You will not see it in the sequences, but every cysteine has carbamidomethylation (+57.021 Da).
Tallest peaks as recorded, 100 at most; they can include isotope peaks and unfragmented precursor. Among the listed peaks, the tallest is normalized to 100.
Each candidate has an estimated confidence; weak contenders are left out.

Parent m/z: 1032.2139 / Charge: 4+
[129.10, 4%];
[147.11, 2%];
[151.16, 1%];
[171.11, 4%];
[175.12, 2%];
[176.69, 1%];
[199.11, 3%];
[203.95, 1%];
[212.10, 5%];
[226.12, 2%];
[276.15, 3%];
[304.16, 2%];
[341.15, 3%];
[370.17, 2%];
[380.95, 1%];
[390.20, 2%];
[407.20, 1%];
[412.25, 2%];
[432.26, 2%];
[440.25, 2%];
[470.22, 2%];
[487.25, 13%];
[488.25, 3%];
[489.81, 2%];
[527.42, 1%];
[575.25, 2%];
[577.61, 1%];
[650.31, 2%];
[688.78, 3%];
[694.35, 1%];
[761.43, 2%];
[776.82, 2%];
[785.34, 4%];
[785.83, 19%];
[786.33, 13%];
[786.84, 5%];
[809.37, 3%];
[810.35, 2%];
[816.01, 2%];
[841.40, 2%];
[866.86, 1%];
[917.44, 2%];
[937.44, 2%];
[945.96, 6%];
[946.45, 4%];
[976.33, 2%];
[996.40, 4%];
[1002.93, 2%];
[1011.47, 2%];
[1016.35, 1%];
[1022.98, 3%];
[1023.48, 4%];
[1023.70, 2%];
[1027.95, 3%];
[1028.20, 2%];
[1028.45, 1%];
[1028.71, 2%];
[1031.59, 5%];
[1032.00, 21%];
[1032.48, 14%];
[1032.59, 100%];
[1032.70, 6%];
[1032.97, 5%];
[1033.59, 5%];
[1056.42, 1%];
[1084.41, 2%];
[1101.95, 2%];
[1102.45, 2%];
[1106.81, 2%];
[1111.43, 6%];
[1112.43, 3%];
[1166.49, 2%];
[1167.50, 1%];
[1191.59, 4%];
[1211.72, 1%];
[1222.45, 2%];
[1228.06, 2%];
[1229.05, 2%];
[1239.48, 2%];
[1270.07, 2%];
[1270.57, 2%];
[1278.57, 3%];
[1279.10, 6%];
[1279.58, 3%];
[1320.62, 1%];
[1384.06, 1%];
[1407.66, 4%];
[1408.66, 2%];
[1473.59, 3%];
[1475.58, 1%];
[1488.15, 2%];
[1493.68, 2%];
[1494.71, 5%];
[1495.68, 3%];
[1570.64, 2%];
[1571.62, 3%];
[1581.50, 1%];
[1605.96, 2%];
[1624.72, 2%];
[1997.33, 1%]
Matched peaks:
| m/z | ion |
|---|---|
| 129.10 | y1-H2O |
| 147.11 | y1 |
| 171.11 | a2 |
| 199.11 | b2 |
| 212.10 | int. PN |
| 276.15 | y2 |
| 341.15 | int. PNE |
| 370.17 | b4 |
| 390.20 | y3 |
| 470.22 | y4-NH3 |
| 487.25 | y4 |
| 488.25 | y4 iso1 |
| 650.31 | y5 |
| 688.78 | y11^2 |
| 694.35 | b7 |
| 776.82 | y13-H2O^2 |
| 785.83 | y13^2 |
| 786.33 | y13^2 iso1 |
| 786.84 | y13^2 iso2 |
| 809.37 | b8 |
| 810.35 | y6 |
| 816.01 | y21^3 |
| 917.44 | b25^3 |
| 996.40 | y8 |
| 1027.95 | p-NH3^4 |
| 1028.20 | p-NH3^4 iso1 |
| 1028.45 | p-NH3^4 iso2 |
| 1028.71 | p-NH3^4 iso3 |
| 1101.95 | y19^2 |
| 1102.45 | y19^2 iso1 |
| 1111.43 | y9 |
| 1112.43 | y9 iso1 |
| 1222.45 | y10-NH3 |
| 1239.48 | y10 |
| 1270.07 | b23-NH3^2 |
| 1270.57 | b23-NH3^2 iso1 |
| 1278.57 | b23^2 |
| 1473.59 | y12 |
| 1570.64 | y13 |
Ranked matches:
1) TPNGPNIDKKEEDLEDKNNFGAEPPHQN(+0.98)GECYPNEK, 0.99
Calculated monoisotopic mass: 4124.8294 Da
Share of listed intensity explained: 34%
Cleavages seen: 18 of 35
Protein match: Heat shock protein 105 kDa (HSPH1, Q92598)
Residues: 815-850
Taxon: Homo sapiens
Order not fixed by the main ion series: T1-P2, N3-G4, P5-I7, K9-E15, D16-K17, N18-E23, G29-E30

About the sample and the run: Species: Homo sapiens. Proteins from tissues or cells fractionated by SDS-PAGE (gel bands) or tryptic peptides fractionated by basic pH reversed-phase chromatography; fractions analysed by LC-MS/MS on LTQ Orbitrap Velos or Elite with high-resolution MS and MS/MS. Experimental condition: clinical group: histologically normal; time: adult; material: testis; extract: basic reversed-phase peptide fractionation; method: basic reversed-phase fractionation, LTQ Orbitrap Elite; fraction: 14. The proteins had been digested by trypsin. MS/MS fragmentation: HCD.